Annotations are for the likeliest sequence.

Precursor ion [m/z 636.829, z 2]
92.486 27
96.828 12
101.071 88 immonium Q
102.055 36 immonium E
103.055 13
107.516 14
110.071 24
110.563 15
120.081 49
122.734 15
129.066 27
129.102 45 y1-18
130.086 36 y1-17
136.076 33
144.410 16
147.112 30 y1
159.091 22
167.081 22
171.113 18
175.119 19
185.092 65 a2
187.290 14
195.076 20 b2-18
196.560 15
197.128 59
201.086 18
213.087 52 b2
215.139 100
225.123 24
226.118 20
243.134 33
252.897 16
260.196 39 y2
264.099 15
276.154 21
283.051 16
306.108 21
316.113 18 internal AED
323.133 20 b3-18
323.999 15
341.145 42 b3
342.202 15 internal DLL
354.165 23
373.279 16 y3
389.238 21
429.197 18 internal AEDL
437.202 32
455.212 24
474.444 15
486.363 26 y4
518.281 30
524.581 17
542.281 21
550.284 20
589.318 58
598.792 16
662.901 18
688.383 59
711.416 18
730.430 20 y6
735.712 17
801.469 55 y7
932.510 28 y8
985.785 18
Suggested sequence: DPQMAEDLLLK, confident, 99%
Modifications: none
Formula: C55H93N13O19S
Monoisotopic mass: 1271.6431 Da
Explained intensity: 37%
Bond coverage: 8 of 10
Observed mass: 1271.643 Da
Order taken from the database: D1-P2, E6-D7

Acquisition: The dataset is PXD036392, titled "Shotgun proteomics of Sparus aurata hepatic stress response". Material from Sparus aurata was analysed. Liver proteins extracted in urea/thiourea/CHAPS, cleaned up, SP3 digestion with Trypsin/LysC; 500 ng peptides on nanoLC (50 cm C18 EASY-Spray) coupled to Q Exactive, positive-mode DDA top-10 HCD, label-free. Digestion was done with trypsin. Mass spectrometer: Q Exactive.